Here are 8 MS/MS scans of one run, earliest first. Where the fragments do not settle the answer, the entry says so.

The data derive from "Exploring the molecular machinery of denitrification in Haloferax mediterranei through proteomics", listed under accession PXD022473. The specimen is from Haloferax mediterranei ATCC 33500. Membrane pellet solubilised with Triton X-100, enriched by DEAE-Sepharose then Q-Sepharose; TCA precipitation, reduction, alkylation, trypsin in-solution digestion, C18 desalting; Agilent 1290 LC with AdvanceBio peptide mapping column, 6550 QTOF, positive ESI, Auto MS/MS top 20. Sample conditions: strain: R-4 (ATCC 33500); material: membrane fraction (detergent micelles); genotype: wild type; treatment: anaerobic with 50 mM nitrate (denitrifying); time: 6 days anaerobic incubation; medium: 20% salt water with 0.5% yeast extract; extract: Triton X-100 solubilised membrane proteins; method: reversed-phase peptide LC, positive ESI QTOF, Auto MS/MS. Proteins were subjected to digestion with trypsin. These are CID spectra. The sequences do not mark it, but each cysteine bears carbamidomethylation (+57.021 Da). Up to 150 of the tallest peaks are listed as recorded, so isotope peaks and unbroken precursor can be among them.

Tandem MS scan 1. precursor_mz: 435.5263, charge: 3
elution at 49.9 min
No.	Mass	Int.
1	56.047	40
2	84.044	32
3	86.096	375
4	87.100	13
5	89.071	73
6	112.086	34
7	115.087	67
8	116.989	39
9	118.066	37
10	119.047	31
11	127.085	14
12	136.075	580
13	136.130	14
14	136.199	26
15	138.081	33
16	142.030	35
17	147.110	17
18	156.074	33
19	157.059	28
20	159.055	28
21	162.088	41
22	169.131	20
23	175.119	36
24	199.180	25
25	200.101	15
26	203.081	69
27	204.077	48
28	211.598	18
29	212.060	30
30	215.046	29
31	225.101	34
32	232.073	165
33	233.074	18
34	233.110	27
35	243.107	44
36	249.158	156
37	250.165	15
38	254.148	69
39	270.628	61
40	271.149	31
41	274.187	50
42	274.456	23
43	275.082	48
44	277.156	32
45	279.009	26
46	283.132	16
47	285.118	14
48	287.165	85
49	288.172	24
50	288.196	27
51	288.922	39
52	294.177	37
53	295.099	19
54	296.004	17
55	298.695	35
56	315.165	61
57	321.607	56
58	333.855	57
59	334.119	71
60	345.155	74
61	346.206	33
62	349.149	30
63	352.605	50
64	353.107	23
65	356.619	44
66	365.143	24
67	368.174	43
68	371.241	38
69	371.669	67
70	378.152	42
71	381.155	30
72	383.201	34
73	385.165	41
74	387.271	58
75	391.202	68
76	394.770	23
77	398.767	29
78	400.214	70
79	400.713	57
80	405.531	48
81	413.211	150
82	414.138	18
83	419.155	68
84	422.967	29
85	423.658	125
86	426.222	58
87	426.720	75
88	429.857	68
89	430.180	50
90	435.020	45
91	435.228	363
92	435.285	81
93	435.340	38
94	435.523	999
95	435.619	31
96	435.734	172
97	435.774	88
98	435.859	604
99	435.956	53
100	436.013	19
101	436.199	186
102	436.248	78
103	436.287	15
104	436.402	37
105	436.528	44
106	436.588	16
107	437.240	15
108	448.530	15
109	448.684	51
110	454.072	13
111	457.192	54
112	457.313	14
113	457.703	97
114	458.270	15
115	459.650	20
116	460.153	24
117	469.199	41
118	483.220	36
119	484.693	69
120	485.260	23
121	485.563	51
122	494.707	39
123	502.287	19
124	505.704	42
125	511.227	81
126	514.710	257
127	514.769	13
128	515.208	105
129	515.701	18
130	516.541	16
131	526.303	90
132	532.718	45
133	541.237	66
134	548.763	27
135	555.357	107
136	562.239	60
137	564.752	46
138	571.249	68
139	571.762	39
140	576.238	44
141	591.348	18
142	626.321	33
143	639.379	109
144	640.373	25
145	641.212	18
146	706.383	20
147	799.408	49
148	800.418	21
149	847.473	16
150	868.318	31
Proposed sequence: YIDNCVDIVR and a calcium ion in place of two protons (+37.947 Da), position not fixed by the fragments
P(correct): 90%
Close rivals: none
Organism: Haloferax mediterranei
What each peak is:
mz,ion
435.523,precursor^3+
136.075,imm(Y)
86.096,imm(L/I)
514.710,y8^2+
249.158,a2
515.208,y8^2+ isotope
429.857,precursor-NH3^3+
571.249,y9^2+
270.628,y4^2+
562.239,y9-H2O^2+
387.271,y3
457.192,y7^2+
448.684,y7-NH3^2+
274.187,y2
505.704,y8-H2O^2+
175.119,y1
112.086,imm(R-NH3)
277.156,b2
87.100,imm(L/I) isotope

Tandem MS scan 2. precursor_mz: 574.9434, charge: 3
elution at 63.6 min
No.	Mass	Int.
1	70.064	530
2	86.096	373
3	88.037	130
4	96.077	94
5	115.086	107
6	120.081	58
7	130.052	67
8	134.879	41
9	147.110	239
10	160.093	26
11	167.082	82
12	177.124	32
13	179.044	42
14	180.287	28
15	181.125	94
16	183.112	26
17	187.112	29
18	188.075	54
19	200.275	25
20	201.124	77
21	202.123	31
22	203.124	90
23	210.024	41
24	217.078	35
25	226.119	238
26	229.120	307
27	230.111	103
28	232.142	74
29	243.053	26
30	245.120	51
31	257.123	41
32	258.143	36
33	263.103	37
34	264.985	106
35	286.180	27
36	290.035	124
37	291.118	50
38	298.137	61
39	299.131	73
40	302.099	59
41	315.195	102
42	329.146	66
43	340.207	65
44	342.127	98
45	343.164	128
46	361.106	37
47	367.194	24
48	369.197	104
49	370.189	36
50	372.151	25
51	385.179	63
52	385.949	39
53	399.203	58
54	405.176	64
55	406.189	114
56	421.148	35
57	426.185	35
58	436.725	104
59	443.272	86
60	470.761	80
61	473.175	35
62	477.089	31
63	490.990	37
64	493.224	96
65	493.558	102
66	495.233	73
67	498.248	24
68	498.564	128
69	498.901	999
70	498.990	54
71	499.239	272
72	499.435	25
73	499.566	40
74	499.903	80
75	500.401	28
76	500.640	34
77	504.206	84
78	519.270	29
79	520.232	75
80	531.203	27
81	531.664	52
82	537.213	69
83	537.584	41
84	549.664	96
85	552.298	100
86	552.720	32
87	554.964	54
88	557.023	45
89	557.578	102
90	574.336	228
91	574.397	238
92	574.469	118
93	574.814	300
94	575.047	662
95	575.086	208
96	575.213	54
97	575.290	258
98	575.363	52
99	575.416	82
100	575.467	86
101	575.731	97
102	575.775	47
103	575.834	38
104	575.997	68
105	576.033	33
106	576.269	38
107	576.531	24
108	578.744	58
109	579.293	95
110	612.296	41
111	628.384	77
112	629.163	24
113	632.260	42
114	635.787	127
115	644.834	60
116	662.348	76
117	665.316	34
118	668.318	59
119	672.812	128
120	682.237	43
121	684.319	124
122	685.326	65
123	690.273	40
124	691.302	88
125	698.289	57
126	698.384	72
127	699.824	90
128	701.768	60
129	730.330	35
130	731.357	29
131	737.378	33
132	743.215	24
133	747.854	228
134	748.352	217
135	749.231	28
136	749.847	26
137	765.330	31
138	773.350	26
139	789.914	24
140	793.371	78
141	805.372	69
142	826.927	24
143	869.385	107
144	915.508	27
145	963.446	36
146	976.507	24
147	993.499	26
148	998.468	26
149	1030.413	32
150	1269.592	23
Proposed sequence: LDPQIN[+0.9840]EDIWEHGR
P(correct): 85%
Close rivals: LDPQ[+0.9840]INEDIWEHGR, 10%
Calculated mass: 1721.8009 Da; Share of listed intensity explained: 28%; Backbone bonds with an ion: 9 of 13; Organism: Haloferax mediterranei; Stretches of unproven order: P3-Q4, N6-D8, G13-R14
What each peak is (first sequence):
mz,ion
498.901,y12^3+
70.064,imm(P)
86.096,imm(L/I)
229.120,b2
499.239,y12^3+ isotope
747.854,y12^2+
748.352,y12^2+ isotope
684.319,y5
369.197,y3
793.371,b7-H2O
201.124,a2
232.142,y2
805.372,y13^2+
685.326,y5 isotope
578.744,y9^2+
399.203,y6^2+
665.316,b6-NH3
498.248,y4
1269.592,y10

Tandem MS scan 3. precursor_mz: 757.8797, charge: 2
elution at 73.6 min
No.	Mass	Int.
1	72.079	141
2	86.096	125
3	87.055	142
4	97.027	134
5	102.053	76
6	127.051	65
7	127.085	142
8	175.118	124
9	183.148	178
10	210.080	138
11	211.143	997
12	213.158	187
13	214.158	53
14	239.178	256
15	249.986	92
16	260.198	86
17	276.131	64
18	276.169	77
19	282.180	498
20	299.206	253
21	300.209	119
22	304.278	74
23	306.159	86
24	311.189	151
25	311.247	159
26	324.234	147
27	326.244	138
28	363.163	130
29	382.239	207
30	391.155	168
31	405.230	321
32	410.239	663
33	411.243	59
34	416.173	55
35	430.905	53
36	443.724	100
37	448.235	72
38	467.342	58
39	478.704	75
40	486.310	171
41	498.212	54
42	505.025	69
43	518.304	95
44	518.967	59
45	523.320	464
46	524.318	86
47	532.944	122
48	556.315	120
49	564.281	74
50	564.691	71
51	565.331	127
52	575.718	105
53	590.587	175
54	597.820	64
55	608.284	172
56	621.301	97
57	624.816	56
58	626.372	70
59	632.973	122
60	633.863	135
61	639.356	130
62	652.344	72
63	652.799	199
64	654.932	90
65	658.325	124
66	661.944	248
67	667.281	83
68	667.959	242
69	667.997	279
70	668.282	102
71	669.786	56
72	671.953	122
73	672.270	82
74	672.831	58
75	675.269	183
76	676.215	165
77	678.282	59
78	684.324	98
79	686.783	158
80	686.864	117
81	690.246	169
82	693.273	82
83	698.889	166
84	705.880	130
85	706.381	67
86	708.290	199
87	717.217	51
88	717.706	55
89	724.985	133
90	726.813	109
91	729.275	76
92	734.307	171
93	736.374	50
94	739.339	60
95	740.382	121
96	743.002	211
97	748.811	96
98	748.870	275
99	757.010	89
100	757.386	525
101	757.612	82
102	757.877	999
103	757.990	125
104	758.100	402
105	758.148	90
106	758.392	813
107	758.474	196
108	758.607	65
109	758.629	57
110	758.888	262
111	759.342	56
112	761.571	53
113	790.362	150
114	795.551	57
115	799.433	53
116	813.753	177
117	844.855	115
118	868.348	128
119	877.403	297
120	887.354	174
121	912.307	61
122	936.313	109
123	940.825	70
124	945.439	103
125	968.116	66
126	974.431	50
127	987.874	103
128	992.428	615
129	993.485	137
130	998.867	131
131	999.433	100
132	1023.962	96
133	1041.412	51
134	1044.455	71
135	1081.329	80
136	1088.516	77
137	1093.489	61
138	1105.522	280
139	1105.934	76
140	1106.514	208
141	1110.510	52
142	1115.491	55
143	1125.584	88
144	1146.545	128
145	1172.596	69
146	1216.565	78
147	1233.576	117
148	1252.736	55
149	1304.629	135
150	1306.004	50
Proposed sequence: [+26.0157]-LAAQIDEDDLVMR
P(correct): 90%
Close rivals: none
Calculated mass: 1513.7446 Da; Share of listed intensity explained: 32%; Backbone bonds with an ion: 9 of 12; Organism: Haloferax mediterranei; Stretches of unproven order: L1-A2, E7-D9
What each peak is:
mz,ion
757.877,precursor^2+
211.143,b2
410.239,b4
992.428,y8
282.180,b3
523.320,b5
405.230,y3
877.403,y7
1105.522,y9
748.870,precursor-H2O^2+
652.799,y11^2+
183.148,a2
608.284,y10-H2O^2+
72.079,imm(V)
1304.629,y11
86.096,imm(L/I)
175.118,y1
1233.576,y10
518.304,y4
306.159,y2
1216.565,y10-NH3
102.053,imm(E)
1093.489,b10-NH3
411.243,b4 isotope
1110.510,b10
974.431,y8-H2O

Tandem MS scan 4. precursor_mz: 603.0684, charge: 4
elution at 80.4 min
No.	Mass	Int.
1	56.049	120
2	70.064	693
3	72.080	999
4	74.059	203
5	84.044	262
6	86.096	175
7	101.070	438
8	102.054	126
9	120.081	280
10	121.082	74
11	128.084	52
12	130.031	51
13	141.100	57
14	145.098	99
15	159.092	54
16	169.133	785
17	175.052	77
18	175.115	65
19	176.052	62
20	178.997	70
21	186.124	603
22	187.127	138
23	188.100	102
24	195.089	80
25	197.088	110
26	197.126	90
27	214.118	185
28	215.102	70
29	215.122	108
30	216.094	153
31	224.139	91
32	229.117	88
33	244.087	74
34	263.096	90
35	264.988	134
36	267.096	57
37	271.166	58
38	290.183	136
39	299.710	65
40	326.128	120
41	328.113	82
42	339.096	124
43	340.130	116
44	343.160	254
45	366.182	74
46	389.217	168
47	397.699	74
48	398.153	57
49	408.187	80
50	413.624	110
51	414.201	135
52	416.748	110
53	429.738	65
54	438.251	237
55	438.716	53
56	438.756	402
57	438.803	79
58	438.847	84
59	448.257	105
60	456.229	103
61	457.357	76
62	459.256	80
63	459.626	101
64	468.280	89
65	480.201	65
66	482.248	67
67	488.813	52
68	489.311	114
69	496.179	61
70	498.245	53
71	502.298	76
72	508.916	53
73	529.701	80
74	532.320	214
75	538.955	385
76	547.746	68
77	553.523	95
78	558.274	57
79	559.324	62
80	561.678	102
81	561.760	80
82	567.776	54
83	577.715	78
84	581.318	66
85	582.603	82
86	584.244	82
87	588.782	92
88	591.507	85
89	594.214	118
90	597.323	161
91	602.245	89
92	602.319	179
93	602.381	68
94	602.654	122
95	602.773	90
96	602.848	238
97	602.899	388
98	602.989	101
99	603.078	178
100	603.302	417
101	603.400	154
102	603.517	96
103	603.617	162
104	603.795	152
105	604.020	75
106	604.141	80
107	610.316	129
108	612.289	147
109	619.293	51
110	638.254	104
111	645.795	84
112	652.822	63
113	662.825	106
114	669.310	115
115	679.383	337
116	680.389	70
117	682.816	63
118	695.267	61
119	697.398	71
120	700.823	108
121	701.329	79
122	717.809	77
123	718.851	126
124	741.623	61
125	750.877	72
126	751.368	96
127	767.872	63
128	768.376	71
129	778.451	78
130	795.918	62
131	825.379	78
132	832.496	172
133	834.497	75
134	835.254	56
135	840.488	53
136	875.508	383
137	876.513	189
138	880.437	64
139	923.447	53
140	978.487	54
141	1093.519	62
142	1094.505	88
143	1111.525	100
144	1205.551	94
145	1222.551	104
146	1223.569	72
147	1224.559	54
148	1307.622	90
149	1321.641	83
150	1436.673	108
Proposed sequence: NVEATILGEHGDAQVPVFSK[+43.0058]VR
P(correct): 40%
Close rivals: none
What each peak is:
mz,ion
72.080,imm(V)
70.064,imm(P)
186.124,a2
101.070,imm(Q)
875.508,y7
679.383,y5
120.081,imm(F)
84.044,imm(E-H2O)
343.160,b3
438.251,y7^2+
532.320,y4
74.059,imm(T)
876.513,y7 isotope
214.118,b2
86.096,imm(L/I)
187.127,a2 isotope
414.201,b4
610.316,b6-H2O
102.054,imm(E)
326.128,b3-NH3
197.088,b2-NH3
1307.622,b13
645.795,b13-NH3^2+
778.451,y6
768.376,b15^2+ isotope
680.389,y5 isotope
429.738,y7-NH3^2+
175.115,y1
767.872,b15^2+

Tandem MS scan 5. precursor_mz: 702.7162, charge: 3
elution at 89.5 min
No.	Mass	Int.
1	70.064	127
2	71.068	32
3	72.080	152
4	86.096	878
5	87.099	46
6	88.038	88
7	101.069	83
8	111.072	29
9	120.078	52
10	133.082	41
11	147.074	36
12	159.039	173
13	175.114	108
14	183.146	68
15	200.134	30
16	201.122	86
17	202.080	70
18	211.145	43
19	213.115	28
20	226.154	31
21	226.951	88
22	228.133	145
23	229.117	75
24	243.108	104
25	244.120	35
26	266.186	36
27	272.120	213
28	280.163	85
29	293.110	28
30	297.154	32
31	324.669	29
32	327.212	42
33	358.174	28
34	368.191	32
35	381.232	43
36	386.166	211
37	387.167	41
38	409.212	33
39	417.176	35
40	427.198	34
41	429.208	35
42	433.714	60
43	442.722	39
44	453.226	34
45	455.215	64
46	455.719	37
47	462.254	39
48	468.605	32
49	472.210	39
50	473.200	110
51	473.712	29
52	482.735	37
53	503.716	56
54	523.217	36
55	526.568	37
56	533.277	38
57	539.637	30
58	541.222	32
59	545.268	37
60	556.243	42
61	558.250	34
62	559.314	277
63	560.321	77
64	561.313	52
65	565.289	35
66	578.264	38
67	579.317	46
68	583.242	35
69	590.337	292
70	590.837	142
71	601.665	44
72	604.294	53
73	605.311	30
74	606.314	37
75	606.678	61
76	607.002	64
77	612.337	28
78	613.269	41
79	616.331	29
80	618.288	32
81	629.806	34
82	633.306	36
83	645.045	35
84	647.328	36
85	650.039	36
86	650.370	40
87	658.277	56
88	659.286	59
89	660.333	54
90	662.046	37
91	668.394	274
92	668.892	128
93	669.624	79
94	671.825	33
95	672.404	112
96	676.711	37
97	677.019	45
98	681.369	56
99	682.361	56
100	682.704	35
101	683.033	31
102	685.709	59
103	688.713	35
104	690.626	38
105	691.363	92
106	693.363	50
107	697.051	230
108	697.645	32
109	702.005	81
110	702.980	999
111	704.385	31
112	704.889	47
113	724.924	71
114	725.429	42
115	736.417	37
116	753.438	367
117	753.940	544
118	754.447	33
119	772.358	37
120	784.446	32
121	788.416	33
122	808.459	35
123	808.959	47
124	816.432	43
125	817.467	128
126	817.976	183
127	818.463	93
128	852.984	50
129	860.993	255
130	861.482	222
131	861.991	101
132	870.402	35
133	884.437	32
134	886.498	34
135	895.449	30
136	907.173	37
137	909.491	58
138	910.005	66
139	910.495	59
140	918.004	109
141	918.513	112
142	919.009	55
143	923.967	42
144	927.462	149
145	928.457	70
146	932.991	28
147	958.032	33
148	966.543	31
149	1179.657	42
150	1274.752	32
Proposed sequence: [+43.0058]-DLNSQGLRPPVDVLPSLSR
P(correct): 90%
Close rivals: none
Calculated mass: 2105.1229 Da; Share of listed intensity explained: 51%; Backbone bonds with an ion: 11 of 18; Organism: Haloferax mediterranei; Stretches of unproven order: P9-V11, D12-V13, P15-R19
What each peak is:
mz,ion
86.096,imm(L/I)
753.940,y14^2+ isotope
753.438,y14^2+
590.337,y11^2+
559.314,y5
668.394,y12^2+
860.993,y16^2+
697.051,precursor-NH3^3+
272.120,b2
386.166,b3
159.039,b1
72.080,imm(V)
927.462,b8
228.133,internal LN
590.837,y11^2+ isotope
668.892,y12^2+ isotope
817.467,y15^2+
70.064,imm(P)
672.404,y6
918.513,y17^2+ isotope
473.200,b4
918.004,y17^2+
88.038,imm(D)
201.122,internal SL
280.163,y5^2+
101.069,imm(Q)
560.321,y5 isotope
724.924,y13^2+
202.080,internal NS
909.491,y17-NH3^2+
658.277,b6
919.009,y17^2+ 2nd isotope
808.959,y15-NH3^2+
87.099,imm(L/I) isotope
327.212,internal GLR
725.429,y13^2+ isotope
1179.657,y11
387.167,b3 isotope
808.459,y15-H2O^2+
583.242,b5-H2O
886.498,y8
754.447,y14^2+ 2nd isotope
612.337,y17^3+
358.174,a3

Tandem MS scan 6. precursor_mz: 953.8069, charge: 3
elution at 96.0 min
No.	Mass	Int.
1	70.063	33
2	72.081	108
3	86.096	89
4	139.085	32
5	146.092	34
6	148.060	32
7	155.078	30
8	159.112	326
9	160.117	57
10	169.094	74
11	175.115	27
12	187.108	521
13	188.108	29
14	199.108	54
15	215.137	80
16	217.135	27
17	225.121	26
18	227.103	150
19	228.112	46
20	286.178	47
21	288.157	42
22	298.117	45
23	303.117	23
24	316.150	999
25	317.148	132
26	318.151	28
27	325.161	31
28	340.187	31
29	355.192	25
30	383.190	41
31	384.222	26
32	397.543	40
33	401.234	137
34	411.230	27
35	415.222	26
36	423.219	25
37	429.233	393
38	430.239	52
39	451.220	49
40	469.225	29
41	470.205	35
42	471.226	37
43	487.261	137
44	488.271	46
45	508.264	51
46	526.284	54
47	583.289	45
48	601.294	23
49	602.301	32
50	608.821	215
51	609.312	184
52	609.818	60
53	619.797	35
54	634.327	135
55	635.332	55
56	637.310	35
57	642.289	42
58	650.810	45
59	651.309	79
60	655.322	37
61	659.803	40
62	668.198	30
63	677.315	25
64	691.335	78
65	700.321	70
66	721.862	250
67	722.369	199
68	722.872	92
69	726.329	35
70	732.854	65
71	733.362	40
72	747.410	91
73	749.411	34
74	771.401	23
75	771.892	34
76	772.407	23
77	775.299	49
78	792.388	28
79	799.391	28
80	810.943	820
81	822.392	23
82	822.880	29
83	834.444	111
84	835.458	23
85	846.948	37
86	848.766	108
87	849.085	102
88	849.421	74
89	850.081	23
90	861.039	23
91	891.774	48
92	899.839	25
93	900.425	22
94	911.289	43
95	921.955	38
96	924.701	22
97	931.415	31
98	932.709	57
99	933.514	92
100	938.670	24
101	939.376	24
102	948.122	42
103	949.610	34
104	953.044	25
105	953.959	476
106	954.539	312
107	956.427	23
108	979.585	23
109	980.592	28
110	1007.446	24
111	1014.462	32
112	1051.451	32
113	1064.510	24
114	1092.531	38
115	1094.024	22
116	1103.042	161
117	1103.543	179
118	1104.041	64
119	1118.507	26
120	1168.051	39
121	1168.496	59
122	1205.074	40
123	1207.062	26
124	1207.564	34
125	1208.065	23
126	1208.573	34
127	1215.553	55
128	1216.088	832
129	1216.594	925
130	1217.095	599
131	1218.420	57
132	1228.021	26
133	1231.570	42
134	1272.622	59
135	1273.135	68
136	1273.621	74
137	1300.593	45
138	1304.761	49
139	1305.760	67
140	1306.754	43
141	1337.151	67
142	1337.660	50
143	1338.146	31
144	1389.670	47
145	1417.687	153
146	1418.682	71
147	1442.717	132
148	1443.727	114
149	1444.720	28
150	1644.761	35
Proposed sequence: SVELPEPSAEGISVPEPGEVSIFPSQR and a sodium ion in place of a proton (+21.982 Da), position not fixed by the fragments
P(correct): 90%
Close rivals: none
Organism: Haloferax mediterranei
What each peak is:
mz,ion
316.150,b3
1216.594,y23^2+ isotope
1216.088,y23^2+
1217.095,y23^2+ 2nd isotope
187.108,b2
429.233,b4
159.112,a2
721.862,y13^2+
608.821,y11^2+
722.369,y13^2+ isotope
1103.543,y21^2+ isotope
1103.042,y21^2+
1417.687,b14
227.103,internal PE
487.261,y4
634.327,y5
1442.717,y13
1443.727,y13 isotope
834.444,y7
72.081,imm(V)
722.872,y13^2+ 2nd isotope
933.514,y8
747.410,y6
86.096,imm(L/I)
169.094,b2-H2O
1418.682,b14 isotope
1337.151,y25^2+
1104.041,y21^2+ 2nd isotope
1272.622,y24^2+
160.117,a2 isotope
635.332,y5 isotope
526.284,b5
199.108,internal PE-CO
430.239,b4 isotope
1337.660,y25^2+ isotope
891.774,y25^3+
1300.593,b13-H2O
1231.570,b12
288.157,a3
948.122,precursor-NH3^3+
383.190,internal PGEV
655.322,b6
637.310,b6-H2O
1207.564,y23-H2O^2+ isotope
1208.573,y23-H2O^2+ 3rd isotope
70.063,imm(P)
340.187,internal ELP
469.225,internal ELPE
1444.720,y13 2nd isotope
175.115,y1
411.230,b4-H2O
1207.062,y23-H2O^2+
1118.507,b11
423.219,internal VPEP
771.401,y14^2+
1208.065,y23-H2O^2+ 2nd isotope
1094.024,y21-H2O^2+

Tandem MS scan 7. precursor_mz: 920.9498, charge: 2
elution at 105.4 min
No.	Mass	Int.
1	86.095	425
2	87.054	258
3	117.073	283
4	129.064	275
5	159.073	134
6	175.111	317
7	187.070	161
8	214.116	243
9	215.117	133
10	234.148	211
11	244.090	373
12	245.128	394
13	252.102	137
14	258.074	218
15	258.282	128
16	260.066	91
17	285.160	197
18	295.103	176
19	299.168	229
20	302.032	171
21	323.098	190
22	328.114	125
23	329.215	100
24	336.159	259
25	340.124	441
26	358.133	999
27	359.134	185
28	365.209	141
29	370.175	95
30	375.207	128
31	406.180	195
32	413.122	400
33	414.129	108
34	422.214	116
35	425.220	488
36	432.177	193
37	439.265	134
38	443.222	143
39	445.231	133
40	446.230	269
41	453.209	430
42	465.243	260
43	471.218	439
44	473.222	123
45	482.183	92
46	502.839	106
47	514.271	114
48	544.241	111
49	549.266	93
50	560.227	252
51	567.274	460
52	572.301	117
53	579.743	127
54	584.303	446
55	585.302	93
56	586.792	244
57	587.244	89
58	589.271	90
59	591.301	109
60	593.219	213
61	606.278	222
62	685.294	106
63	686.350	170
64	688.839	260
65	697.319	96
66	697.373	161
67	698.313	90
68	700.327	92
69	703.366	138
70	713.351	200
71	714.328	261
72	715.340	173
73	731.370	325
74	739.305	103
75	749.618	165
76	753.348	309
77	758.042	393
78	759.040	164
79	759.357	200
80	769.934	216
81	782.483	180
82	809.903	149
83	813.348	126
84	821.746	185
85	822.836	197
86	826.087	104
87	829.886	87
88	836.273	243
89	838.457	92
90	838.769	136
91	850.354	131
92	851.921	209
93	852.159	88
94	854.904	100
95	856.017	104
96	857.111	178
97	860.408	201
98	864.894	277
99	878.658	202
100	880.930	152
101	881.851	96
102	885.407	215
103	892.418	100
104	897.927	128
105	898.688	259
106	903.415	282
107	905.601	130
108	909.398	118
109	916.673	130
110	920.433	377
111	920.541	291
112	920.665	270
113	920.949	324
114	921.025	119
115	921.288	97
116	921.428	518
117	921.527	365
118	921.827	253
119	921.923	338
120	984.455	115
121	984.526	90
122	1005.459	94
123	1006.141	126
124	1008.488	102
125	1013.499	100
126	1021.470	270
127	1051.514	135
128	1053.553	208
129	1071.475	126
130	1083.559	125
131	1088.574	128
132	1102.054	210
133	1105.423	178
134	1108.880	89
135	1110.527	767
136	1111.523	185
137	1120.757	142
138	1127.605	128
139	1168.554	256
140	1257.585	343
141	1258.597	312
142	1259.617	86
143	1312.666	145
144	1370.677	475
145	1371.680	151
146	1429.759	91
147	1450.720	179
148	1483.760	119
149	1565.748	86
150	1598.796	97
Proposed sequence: ENNILFPTVVSTLDADA + a sodium ion in place of a proton (+21.982 Da) (site open)
P(correct): 90%
Close rivals: none
What each peak is:
mz,ion
358.133,b3
1110.527,y11
1370.677,y13
567.274,b5-NH3
584.303,b5
340.124,b3-H2O
471.218,b4
453.209,b4-H2O
86.095,imm(L/I)
413.122,y4
244.090,b2
1257.585,y12
731.370,b6
920.949,precursor^2+
1258.597,y12 isotope
87.054,imm(N)
713.351,b6-H2O
1111.523,y11 isotope
359.134,b3 isotope
187.070,y2-H2O
1371.680,y13 isotope
443.222,a4
1127.605,b10
813.348,y8
1483.760,y14
414.129,y4 isotope
585.302,b5 isotope

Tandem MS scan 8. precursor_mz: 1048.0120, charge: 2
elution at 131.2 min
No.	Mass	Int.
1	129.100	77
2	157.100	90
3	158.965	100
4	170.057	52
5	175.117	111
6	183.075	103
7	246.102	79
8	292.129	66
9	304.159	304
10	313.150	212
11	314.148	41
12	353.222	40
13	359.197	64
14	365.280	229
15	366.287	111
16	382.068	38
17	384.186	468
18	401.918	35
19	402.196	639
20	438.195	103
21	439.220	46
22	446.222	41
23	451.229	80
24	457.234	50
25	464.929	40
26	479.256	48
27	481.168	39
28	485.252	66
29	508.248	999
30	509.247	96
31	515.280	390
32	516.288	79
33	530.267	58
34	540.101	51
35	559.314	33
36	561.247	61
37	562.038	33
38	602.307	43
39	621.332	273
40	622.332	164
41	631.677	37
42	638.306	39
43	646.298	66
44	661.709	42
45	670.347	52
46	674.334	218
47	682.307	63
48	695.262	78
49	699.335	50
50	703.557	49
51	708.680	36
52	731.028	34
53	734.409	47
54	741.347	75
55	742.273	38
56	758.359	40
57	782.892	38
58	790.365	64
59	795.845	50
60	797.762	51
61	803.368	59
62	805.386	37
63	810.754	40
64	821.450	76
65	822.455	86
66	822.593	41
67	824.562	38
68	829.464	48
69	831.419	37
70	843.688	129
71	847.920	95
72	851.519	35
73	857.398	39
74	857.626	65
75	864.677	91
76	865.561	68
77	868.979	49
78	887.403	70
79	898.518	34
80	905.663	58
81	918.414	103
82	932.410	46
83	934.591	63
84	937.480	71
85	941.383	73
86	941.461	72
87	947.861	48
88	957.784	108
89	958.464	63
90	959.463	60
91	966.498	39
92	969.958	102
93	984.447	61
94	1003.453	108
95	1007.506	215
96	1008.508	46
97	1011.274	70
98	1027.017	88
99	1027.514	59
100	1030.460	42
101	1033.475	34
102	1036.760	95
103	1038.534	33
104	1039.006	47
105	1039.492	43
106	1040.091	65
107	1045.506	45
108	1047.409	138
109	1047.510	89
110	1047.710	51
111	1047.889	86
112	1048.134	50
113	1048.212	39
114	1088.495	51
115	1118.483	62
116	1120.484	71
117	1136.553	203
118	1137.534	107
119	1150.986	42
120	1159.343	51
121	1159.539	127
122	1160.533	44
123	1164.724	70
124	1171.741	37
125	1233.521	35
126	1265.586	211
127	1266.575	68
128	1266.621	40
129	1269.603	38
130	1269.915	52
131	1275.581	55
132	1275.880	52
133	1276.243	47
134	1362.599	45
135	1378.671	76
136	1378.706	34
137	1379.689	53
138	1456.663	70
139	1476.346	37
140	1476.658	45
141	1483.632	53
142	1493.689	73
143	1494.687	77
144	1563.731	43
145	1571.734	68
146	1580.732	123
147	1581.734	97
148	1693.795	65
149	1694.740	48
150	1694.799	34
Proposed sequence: [+43.0058]-LSSALSDLEEADSLIGFER
P(correct): 90%
Close rivals: none
Calculated mass: 2094.0117 Da; Share of listed intensity explained: 47%; Backbone bonds with an ion: 16 of 18; Organism: Haloferax mediterranei; Stretches of unproven order: S2-A4
What each peak is:
mz,ion
508.248,y4
402.196,b4
384.186,b4-H2O
515.280,b5
304.159,y2
621.332,y5
1007.506,y9
313.150,b3-H2O
1265.586,y11
1136.553,y10
622.332,y5 isotope
1159.539,b11
1580.732,y14
175.117,y1
969.958,y18^2+
1581.734,y14 isotope
509.247,y4 isotope
157.100,b1
451.229,y3
516.288,b5 isotope
129.100,a1
1494.687,y13 isotope
1378.671,y12
821.450,y7
1493.689,y13
941.461,b9-H2O
1456.663,b14-H2O
1693.795,y15
1088.495,b10
699.335,b7-H2O
734.409,y6
1039.006,precursor-H2O^2+
1008.508,y9 isotope
1476.658,y13-NH3
1160.533,b11 isotope
602.307,b6
1563.731,y14-NH3
1039.492,precursor-NH3^2+
1694.799,y15 isotope